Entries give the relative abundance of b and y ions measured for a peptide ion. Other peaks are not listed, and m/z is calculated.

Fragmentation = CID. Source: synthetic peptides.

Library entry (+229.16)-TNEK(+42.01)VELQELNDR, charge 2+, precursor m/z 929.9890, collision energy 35
290.146 3 y2
331.218 12 b1
387.691 6 y6^2
404.189 6 y3
445.261 17 b2
486.764 2 b6^2
517.273 45 y4
543.306 1 b7^2
574.303 48 b3
646.315 19 y5
671.856 7 b9^2
728.398 2 b10^2
744.409 85 b4
774.374 20 y6
842.933 4 b12^2
843.477 77 b5
887.458 81 y7
972.520 100 b6
1016.501 55 y8
1085.604 48 b7
1115.569 42 y9
1213.663 37 b8
1285.675 50 y10
1342.705 43 b9
1414.717 12 y11
1455.789 14 b10
1528.760 24 y12
1569.832 5 b11
1684.859 55 b12

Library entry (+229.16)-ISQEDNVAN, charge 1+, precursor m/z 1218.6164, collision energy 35
343.254 2 b1
430.286 3 b2
558.345 6 b3
687.387 13 b4
789.337 1 y7
802.414 87 b5
876.369 3 y8
916.457 41 b6
1015.526 99 b7
1086.563 100 b8

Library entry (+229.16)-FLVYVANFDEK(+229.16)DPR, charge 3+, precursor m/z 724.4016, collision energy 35
272.172 32 y2
377.239 1 b1
490.323 2 b2
589.391 3 b3
752.454 2 b4
851.523 2 b5
893.003 1 b11^2
897.983 1 y13^2
922.560 1 b6
950.516 100 b12^2
1298.698 2 b9

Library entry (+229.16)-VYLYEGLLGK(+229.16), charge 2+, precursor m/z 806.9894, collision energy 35
329.239 45 b1
358.747 2 y5^2
376.276 22 y1
433.297 71 y2
492.302 61 b2
546.381 55 y3
561.342 3 y8^2
605.386 79 b3
642.874 6 y9^2
659.465 19 y4
716.487 100 y5
768.449 45 b4
845.529 50 y6
897.492 77 b5
954.513 29 b6
1008.593 76 y7
1067.597 54 b7
1121.677 41 y8
1180.682 46 b8
1237.703 14 b9
1284.740 78 y9

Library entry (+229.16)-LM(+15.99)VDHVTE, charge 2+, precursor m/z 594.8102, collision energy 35
249.108 6 y2
421.226 100 b5^2
470.760 94 b6^2
485.235 6 y4
490.290 4 b2
521.284 66 b7^2
704.385 11 b4
841.444 21 b5
940.512 9 b6

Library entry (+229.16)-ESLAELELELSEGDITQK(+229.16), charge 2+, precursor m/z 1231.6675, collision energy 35
359.213 5 b1
376.276 8 y1
446.245 16 b2
504.334 12 y2
559.329 18 b3
605.382 28 y3
630.366 20 b4
674.862 8 y10^2
718.466 47 y4
731.404 8 y11^2
759.409 61 b5
833.493 11 y5
872.493 47 b6
890.514 73 y6
952.507 5 y15^2
1001.535 100 b7
1009.049 2 y16^2
1019.557 35 y7
1106.589 80 y8
1114.619 74 b8
1219.673 49 y9
1243.662 56 b9
1348.716 57 y10
1356.746 68 b10
1443.778 43 b11
1461.800 63 y11
1572.821 34 b12
1590.842 37 y12
1629.842 8 b13
1703.927 32 y13
1744.869 47 b14
1832.969 13 y14
1857.953 8 b15
1904.006 14 y15
1959.001 11 b16

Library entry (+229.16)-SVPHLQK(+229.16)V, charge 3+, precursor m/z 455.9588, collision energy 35
302.205 2 y3^2
317.202 2 b1
325.695 100 b4^2
358.747 16 y4^2
382.237 29 b5^2
416.271 38 b2
427.276 4 y5^2
446.266 40 b6^2
475.344 54 y2
475.803 14 y6^2
513.323 15 b3
525.337 1 y7^2
603.403 67 y3
650.382 46 b4
716.487 34 y4
763.466 4 b5
853.546 1 y5

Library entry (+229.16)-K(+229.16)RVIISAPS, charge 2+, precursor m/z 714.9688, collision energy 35
203.103 3 y2
274.140 1 y3
421.758 4 y8^2
478.344 17 b4^2
534.887 22 b5^2
578.403 52 b6^2
587.340 7 y6
613.921 100 b7^2
662.447 45 b8^2
686.408 23 y7
743.529 2 b2
842.509 4 y8
955.682 3 b4
1068.766 5 b5
1155.798 3 b6
1226.835 17 b7

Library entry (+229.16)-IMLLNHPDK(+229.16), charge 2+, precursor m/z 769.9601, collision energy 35
343.254 14 b1
363.211 1 y4^2
376.276 66 y1
474.295 28 b2
476.286 3 b6^2
491.303 8 y2
533.316 1 y7^2
582.326 2 b8^2
587.379 32 b3
588.355 100 y3
598.837 8 y8^2
700.463 34 b4
725.414 16 y4
814.506 45 b5
839.457 25 y5
951.565 59 b6
952.541 38 y6
1048.617 3 b7
1065.625 12 y7
1163.644 41 b8
1196.666 17 y8

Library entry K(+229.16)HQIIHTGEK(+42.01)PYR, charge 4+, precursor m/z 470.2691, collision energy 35
175.119 3 y1
218.121 2 y3^2
248.166 49 b2^2
303.174 6 y4^2
312.195 24 b3^2
329.541 3 b6^3
338.182 3 y2
363.224 4 b7^3
367.695 4 y5^2
368.737 5 b4^2
382.231 3 b8^3
396.206 2 y6^2
419.231 9 y10^3
425.279 12 b5^2
435.235 24 y3
446.730 22 y7^2
461.917 100 y11^3
481.947 9 b10^3
493.809 9 b6^2
495.324 16 b2
507.604 5 y12^3
515.259 3 y8^2
544.332 4 b7^2
568.653 2 b12^3
571.801 5 y9^2
572.843 3 b8^2
605.341 7 y4
623.383 1 b3
628.343 11 y10^2
637.364 6 b9^2
692.373 20 y11^2
722.417 2 b10^2
734.383 3 y5
791.405 5 y6
849.551 2 b5
892.452 3 y7

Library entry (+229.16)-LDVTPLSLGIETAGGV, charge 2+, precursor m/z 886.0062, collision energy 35
404.214 10 y5
458.281 10 b2
533.257 19 y6
557.350 29 b3
646.341 10 y7
658.397 100 b4
703.362 43 y8
816.446 19 y9
868.534 76 b6
903.478 19 y10
955.566 29 b7
1068.650 76 b8
1113.615 52 y12
1125.672 19 b9
1214.663 24 y13
1238.756 57 b10
1367.798 24 b11
1468.846 10 b12

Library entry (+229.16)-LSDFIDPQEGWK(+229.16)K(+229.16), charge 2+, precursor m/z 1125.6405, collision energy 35
343.254 1 b1
376.276 2 y1
430.286 2 b2
545.313 18 b3
665.898 15 y7^2
692.382 7 b4
723.411 1 y8^2
733.534 5 y2
805.466 8 b5
853.488 6 y10^2
919.613 8 y3
920.493 98 b6
938.006 2 b12^2
954.517 2 y12^2
976.634 13 y4
1105.677 4 y5
1274.647 5 b9
1330.788 100 y7
1331.668 42 b10
1445.815 7 y8
1558.899 2 y9
1705.968 7 y10
1908.027 1 y12

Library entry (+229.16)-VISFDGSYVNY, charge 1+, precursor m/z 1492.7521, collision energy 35
442.323 6 b2
529.355 5 b3
676.423 5 b4
791.450 66 b5
848.472 11 b6
935.504 23 b7
964.405 1 y8
1051.437 3 y9
1098.567 42 b8
1164.521 5 y10
1197.635 72 b9
1311.678 100 b10